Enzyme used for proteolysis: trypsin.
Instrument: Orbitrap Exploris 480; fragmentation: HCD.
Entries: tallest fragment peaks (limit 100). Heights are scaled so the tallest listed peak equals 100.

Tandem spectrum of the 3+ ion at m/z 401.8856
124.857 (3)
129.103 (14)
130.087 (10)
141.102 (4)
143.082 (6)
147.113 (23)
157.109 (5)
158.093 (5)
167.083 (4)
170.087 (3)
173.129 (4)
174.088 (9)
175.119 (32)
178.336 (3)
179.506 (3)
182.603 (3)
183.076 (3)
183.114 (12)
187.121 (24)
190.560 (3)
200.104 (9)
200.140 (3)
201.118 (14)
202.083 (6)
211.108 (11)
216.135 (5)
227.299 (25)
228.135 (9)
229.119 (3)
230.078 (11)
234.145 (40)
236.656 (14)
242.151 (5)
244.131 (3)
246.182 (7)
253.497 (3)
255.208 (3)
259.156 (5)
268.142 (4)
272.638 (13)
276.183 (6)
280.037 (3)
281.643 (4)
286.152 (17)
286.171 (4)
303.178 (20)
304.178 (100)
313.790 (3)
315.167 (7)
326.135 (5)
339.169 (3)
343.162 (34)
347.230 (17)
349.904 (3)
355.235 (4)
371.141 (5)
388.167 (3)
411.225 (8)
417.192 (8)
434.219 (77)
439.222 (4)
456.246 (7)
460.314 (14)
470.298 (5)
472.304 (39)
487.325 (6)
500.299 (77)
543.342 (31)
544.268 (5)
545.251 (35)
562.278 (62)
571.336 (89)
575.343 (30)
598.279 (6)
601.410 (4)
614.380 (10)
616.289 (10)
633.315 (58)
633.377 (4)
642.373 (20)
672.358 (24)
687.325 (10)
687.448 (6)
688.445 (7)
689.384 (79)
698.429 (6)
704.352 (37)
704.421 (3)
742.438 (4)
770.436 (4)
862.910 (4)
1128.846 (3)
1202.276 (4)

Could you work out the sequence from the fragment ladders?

At charge 3+, a precursor m/z of 401.8856 gives a neutral mass of 1202.635 Da.

The y series is read from the C-terminus and starts from water plus a proton (19.018):
y1 175.119: +156.101 = R
y2 303.178: +128.059 = Q
y3 434.219: +131.041 = M
y4 562.278: +128.059 = Q
y5 633.315: +71.037 = A
y6 704.352: +71.037 = A
MH+ - last y ion: 499.29 = a gap that this step does not resolve

b series from the N-terminal end, starting value H+ (1.007):
b2 304.178: +303.171 = a gap that could be F + R
b4 500.299: +196.121 = a gap that could be P + V
b5 571.336: +71.037 = A
b6 642.373: +71.037 = A
b7 770.436: +128.063 = Q
What is left from the last b ion to MH+ less water: 415.20 = a gap that this step does not resolve

What the steps support is {303.171}{196.121}AAQMQR; they leave the rest open.

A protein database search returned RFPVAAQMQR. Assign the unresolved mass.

RF accounts for the 303.171 gap (calc. 303.170).
PV accounts for the 196.121 gap (calc. 196.121).
The whole peptide comes to 1202.634 Da, against 1202.635 measured.

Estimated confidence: near certain
Marked peaks: internal AA = 143.082 | y1-H2O+ = 157.109 | y1-NH3+ = 158.093 | y1+ = 175.119 | internal AQ = 200.104 | b3++ = 201.118 | internal VAA = 242.151 | a2+ = 276.183 | y4++ = 281.643 | y2-NH3+ = 286.152 | b5++ = 286.171 | y2+ = 303.178 | b2+ = 304.178 | internal QMQ = 388.167 | y3-NH3+ = 417.192 | y3+ = 434.219 | a4+ = 472.304 | b4+ = 500.299 | a5+ = 543.342 | y4-H2O+ = 544.268 | y4-NH3+ = 545.251 | y4+ = 562.278 | b5+ = 571.336 | a6+ = 614.380 | y5-NH3+ = 616.289 | y5+ = 633.315 | b6+ = 642.373 | y6-NH3+ = 687.325 | y6+ = 704.352 | a7+ = 742.438 | b7+ = 770.436